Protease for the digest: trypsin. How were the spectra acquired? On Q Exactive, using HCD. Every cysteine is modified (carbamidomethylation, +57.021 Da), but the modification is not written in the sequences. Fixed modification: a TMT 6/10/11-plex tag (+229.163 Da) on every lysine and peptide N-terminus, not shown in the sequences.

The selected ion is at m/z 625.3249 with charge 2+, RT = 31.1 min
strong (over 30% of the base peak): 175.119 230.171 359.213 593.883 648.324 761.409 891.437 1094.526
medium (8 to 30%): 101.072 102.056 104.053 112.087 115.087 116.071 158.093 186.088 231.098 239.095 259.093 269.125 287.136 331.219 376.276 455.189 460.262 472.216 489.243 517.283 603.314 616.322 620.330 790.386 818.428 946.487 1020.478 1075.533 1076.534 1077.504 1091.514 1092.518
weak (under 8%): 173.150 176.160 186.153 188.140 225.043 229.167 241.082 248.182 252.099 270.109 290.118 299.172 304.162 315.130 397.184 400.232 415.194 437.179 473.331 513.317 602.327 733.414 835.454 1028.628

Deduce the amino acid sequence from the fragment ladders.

The precursor is at m/z 625.3249, its charge is 2+, and its neutral mass is 1248.635 Da.

y series, reading in from the C-terminus, initial value water plus a proton (19.018):
y1 175.119: +156.101 = R
y2 304.162: +129.043 = E
y4 489.243: +185.081 = tentatively A + N, or G + Q, order unknown
y5 602.327: +113.084 = L/I
y7 790.386: +188.059 = tentatively G + M, order unknown
y8 891.437: +101.051 = T
Beyond the last y ion, up to the whole peptide (MH+): 358.21 = E with the terminal +229.16

b series, read from the N-terminus, starting from a proton (1.007):
b1 359.213: +358.206 = E with the terminal +229.16
b2 460.262: +101.049 = T
b3 517.283: +57.021 = G
b4 648.324: +131.041 = M
b5 761.409: +113.085 = L/I
b6 818.428: +57.019 = G
b7 946.487: +128.059 = Q
b8 1075.533: +129.046 = E
Beyond the last b ion, up to the whole peptide (MH+, less water): 156.10 = R

Peptide match ETGMLGQER; calc. mass 1248.634 Da. Telling L from I takes more than these masses.

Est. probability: 99%
Identified fragments: 175.12 (y1), 304.16 (y2), 489.24 (y4), 602.33 (y5), 790.39 (y7), 891.44 (y8), 359.21 (b1), 460.26 (b2), 517.28 (b3), 648.32 (b4), 761.41 (b5), 818.43 (b6), 946.49 (b7), 1075.53 (b8), 158.09 (y1-17), 287.14 (y2-17), 415.19 (y3-17), 472.22 (y4-17), 331.22 (a1), 620.33 (a4), 733.41 (a5), 616.32 (parent-18^2), 186.09 (int. GQ), 290.12 (int. TGM), 299.17 (int. LGQ), 315.13 (int. GQE), 101.07 (Imm-Q), 102.06 (Imm-E), 104.05 (Imm-M), 112.09 (Imm-R-17), 230.17 (whole tag), 1076.53 (b8 iso1)